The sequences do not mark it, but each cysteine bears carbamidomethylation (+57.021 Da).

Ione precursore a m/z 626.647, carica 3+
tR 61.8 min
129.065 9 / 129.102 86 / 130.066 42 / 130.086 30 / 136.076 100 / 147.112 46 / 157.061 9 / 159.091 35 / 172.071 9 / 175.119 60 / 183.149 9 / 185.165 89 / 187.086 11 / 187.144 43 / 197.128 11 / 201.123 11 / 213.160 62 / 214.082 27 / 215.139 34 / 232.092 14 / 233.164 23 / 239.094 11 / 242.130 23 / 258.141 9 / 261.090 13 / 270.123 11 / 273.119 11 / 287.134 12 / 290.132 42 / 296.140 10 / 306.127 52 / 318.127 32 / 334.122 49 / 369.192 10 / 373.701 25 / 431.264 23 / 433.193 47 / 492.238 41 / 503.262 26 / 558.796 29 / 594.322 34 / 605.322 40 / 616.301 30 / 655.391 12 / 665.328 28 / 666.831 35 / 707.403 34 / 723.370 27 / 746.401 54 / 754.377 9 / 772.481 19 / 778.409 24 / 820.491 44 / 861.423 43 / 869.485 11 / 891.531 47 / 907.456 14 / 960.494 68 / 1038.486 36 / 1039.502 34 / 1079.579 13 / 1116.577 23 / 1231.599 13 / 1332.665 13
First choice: DVIPNGHQVRDPCSGVK (confidence 90%)
Elemental formula: C78H128N26O26S; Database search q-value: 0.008; Source protein: Temptin Cys/Cys disulfide domain-containing protein (DPMN_113688, A0A9D4QQW7); Position in protein: 28-44; Species: Dreissena polymorpha; Stretches of unproven order: D1-Q8, P12-V16
What each peak is:
129.10 → y1-H2O
130.09 → y1-NH3
147.11 → y1
558.80 → b10^2
616.30 → b11^2
861.42 → b8
960.49 → b9
1116.58 → b10
1231.60 → b11
Probably mixed in: VLMELSGCTLK/2 at m/z 625.83, with b2 213.16, y6 665.33, y7 778.41, y8 907.46, y9 1038.49

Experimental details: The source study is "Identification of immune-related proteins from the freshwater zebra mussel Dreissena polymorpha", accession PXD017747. The sample under study is from Dreissena polymorpha. Protease for the digest: trypsin. MS instrument: Q Exactive HF.